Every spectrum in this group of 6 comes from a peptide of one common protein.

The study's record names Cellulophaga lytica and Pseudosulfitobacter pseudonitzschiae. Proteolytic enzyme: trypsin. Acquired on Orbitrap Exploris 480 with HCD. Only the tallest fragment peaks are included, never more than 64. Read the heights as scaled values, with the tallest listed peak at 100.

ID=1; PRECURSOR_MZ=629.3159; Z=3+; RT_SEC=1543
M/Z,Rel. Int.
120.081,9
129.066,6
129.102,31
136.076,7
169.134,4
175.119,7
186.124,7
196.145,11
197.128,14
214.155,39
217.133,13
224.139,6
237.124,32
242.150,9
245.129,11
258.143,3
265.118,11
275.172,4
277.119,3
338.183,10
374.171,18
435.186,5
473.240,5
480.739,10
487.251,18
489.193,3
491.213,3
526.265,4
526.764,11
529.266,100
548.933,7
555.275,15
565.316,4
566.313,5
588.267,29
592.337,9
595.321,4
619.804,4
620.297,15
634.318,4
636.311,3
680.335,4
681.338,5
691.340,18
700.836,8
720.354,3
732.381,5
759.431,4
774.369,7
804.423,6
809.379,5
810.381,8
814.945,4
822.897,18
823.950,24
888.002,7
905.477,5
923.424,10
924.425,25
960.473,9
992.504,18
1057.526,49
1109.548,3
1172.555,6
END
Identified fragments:
175.119,y1 +R
338.183,y2 +Y
595.321,y4 +KE
732.381,y5 +H
960.473,y7 +PM
480.739,y7²⁺
1057.526,y8 +P
529.266,y8²⁺
1172.555,y9 +D
636.311,y10²⁺ +V
700.836,y11²⁺ +E
774.369,y12²⁺ +F
822.897,y13²⁺ +P
548.933,y13³⁺
242.150,b2 +QI
224.139,b2-H2O
214.155,a2
217.133,PF-CO internal
245.129,PF internal
258.143,KE internal
277.119,FE internal
374.171,PFE internal
473.240,PFEV internal
491.213,FEVD internal
588.267,PFEVD internal
720.354,PPMHKE internal
120.081,F immonium
136.076,Y immonium
Hits: {"QIPFEVDPPMHKEYR": "99%"}

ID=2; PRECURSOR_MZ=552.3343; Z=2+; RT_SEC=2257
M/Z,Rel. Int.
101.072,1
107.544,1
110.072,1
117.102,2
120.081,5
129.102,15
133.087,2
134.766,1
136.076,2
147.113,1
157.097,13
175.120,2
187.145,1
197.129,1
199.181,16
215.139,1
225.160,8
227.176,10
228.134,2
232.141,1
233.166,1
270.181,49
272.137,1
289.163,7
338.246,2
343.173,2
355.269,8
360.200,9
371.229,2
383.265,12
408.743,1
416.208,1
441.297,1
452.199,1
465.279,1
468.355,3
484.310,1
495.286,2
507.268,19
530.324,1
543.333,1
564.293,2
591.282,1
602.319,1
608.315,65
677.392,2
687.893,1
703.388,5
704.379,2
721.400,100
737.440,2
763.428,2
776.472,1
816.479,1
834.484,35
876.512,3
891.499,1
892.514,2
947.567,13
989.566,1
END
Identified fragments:
175.120,y1 +R
232.141,y2 +G
289.163,y3 +G
360.200,y4 +A
507.268,y5 +F
608.315,y6 +T
721.400,y7 +L
834.484,y8 +I
947.567,y9 +L
157.097,b2 +GV
270.181,b3 +L
383.265,b4 +I
272.137,y3-NH3
343.173,y4-NH3
703.388,y7-H2O
704.379,y7-NH3
816.479,y8-H2O
408.743,y8-H2O²⁺
465.279,y9-H2O²⁺
129.102,a2
355.269,a4
543.333,precursor-H2O²⁺
187.145,LT-CO internal
197.129,LT-H2O internal
199.181,LI-CO internal
215.139,LT internal
227.176,LI internal
120.081,F immonium
Hits: {"GVLILTFAGGR": "99%"}

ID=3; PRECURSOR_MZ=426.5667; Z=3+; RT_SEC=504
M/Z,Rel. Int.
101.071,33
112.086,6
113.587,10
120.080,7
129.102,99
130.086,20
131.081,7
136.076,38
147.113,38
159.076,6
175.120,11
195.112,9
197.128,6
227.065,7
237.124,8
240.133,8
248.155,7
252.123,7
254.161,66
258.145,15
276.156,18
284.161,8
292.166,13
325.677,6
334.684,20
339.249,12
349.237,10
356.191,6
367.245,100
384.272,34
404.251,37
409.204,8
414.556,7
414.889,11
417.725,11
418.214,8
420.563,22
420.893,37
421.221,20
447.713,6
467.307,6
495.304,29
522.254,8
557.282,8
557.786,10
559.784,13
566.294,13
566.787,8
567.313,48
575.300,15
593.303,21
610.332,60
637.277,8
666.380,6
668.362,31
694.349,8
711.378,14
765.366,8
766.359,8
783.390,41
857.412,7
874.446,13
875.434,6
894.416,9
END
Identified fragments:
147.113,y1 +K
276.156,y2 +E
404.251,y3 +K
567.313,y4 +Y
284.161,y4²⁺
668.362,y5 +T
334.684,y5²⁺
783.390,y6 +D
254.161,b2 +RP
367.245,b3 +L
495.304,b4 +Q
248.155,b4²⁺
610.332,b5 +D
711.378,b6 +T
356.191,b6²⁺
874.446,b7 +Y
566.294,b9²⁺ +KE
129.102,y1-H2O
130.086,y1-NH3
258.145,y2-H2O
325.677,y5-H2O²⁺
766.359,y6-NH3
894.416,y7-NH3
447.713,y7-NH3²⁺
349.237,b3-H2O
175.120,b3-H2O²⁺
593.303,b5-NH3
694.349,b6-NH3
857.412,b7-NH3
339.249,a3
467.307,a4
420.563,precursor-H2O³⁺
420.893,precursor-NH3³⁺
292.166,YK internal
522.254,TYKE internal
101.071,Q immonium
112.086,R-NH3 immonium
136.076,Y immonium
Hits: {"RPLQDTYKEK": "99%"}

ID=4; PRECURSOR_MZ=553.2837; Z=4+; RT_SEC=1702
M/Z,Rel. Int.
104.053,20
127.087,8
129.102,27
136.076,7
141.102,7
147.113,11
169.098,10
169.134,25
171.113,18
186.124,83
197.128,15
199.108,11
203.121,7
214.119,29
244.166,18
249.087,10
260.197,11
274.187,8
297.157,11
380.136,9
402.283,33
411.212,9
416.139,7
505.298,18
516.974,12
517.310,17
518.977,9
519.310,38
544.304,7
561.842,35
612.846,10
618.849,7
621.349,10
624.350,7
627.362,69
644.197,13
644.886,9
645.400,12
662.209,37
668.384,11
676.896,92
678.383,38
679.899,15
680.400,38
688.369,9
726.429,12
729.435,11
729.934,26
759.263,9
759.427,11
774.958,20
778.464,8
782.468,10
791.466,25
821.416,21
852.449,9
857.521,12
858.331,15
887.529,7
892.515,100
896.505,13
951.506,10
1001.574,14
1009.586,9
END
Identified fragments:
147.113,y1 +K
402.283,y3 +VR
517.310,y4 +D
645.400,y5 +K
782.468,y6 +H
896.505,y7 +N
1009.586,y8 +L
505.298,y8²⁺
561.842,y9²⁺ +L
627.362,y10²⁺ +M
676.896,y11²⁺ +V
726.429,y12²⁺ +V
774.958,y13²⁺ +P
516.974,y13³⁺
662.209,b6
759.263,b7 +P
858.331,b8 +V
129.102,y1-H2O
618.849,y10-NH3²⁺
668.384,y11-NH3²⁺
644.197,b6-H2O
416.139,DDQG internal
104.053,M immonium
Hits: {"MDDQGDPVVMLLNHKDVRK": "99%"}

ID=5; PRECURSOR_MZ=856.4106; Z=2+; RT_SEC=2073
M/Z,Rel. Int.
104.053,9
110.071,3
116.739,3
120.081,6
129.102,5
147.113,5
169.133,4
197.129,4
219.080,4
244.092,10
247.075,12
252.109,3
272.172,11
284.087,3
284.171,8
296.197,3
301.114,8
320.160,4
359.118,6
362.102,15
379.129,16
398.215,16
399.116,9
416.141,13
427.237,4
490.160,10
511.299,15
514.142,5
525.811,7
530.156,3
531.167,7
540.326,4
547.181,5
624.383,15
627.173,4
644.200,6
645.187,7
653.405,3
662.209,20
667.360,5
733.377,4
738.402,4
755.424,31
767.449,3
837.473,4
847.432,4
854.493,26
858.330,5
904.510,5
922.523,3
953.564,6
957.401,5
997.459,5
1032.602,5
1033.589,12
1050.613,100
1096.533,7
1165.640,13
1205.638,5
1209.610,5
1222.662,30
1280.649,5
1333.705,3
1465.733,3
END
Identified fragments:
147.113,y1 +K
284.171,y2 +H
398.215,y3 +N
511.299,y4 +L
624.383,y5 +L
755.424,y6 +M
854.493,y7 +V
953.564,y8 +V
1050.613,y9 +P
525.811,y9²⁺
1165.640,y10 +D
1222.662,y11 +G
733.377,y13²⁺ +DQ
247.075,b2 +MD
362.102,b3 +D
490.160,b4 +Q
547.181,b5 +G
662.209,b6 +D
858.330,b8 +PV
957.401,b9 +V
129.102,y1-H2O
738.402,y6-NH3
837.473,y7-NH3
1033.589,y9-NH3
1205.638,y11-NH3
1333.705,y12-NH3
530.156,b5-NH3
644.200,b6-H2O
645.187,b6-NH3
219.080,a2
169.133,PV-CO internal
197.129,PV internal
244.092,DQ internal
252.109,NH internal
296.197,PVV internal
301.114,DQG internal
359.118,DDQ internal
416.141,DDQG internal
427.237,PVVM internal
540.326,PVVML internal
653.405,PVVMLL internal
104.053,M immonium
110.071,H immonium
Hits: {"MDDQGDPVVMLLNHK": "99%"}
Likely co-fragmented peptide: TAFIALVEYTDGEKR, 2+, precursor 856.95. Ions: b3 320.160, y8 997.459, y9 1096.533, y10 1209.610, y11 1280.649

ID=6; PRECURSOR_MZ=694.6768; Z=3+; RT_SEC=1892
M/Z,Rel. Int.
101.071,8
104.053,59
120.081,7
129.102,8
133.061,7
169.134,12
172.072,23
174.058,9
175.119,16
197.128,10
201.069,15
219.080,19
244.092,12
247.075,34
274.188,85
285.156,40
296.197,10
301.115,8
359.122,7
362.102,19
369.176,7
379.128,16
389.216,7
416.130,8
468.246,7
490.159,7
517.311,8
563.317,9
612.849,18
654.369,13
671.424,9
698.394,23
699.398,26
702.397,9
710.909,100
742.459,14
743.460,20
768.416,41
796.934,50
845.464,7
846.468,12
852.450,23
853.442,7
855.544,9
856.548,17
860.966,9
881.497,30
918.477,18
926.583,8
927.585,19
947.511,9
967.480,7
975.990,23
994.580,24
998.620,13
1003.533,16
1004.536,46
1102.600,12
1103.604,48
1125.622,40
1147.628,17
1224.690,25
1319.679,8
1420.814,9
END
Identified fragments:
175.119,y1 +R
274.188,y2 +V
389.216,y3 +D
517.311,y4 +K
654.369,y5 +H
768.416,y6 +N
881.497,y7 +L
994.580,y8 +L
1125.622,y9 +M
563.317,y9²⁺
1224.690,y10 +V
612.849,y10²⁺
1420.814,y12 +PV
710.909,y12²⁺
796.934,y14²⁺ +GD
860.966,y15²⁺ +Q
918.477,y16²⁺ +D
975.990,y17²⁺ +D
247.075,b2 +MD
362.102,b3 +D
490.159,b4 +Q
702.397,y12-NH3²⁺
852.450,y15-NH3²⁺
967.480,y17-NH3²⁺
219.080,a2
169.134,PV-CO internal
197.128,PV internal
244.092,DQ internal
296.197,PVV internal
301.115,DQG internal
359.122,DDQ internal
369.176,GDPV internal
101.071,Q immonium
104.053,M immonium
Hits: {"MDDQGDPVVMLLNHKDVR": "99%"}
Likely co-fragmented peptide: NGIVGTFPALNQR, 2+, precursor 693.88. Ions: b2 172.072, b3 285.156, y6 698.394, y7 845.464, y9 1003.533, y10 1102.600

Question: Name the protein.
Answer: Linalool 8-monooxygenase (Celly_2485, F0RI21, Cellulophaga lytica).

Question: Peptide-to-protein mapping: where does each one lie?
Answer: MDDQGDPVVMLLNHK (22-36), MDDQGDPVVMLLNHKDVR (22-39), MDDQGDPVVMLLNHKDVRK (22-40), QIPFEVDPPMHKEYR (70-84), RPLQDTYKEK (93-102), GVLILTFAGGR (212-222).

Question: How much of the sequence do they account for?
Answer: Out of 385 residues, 55; that is 14%.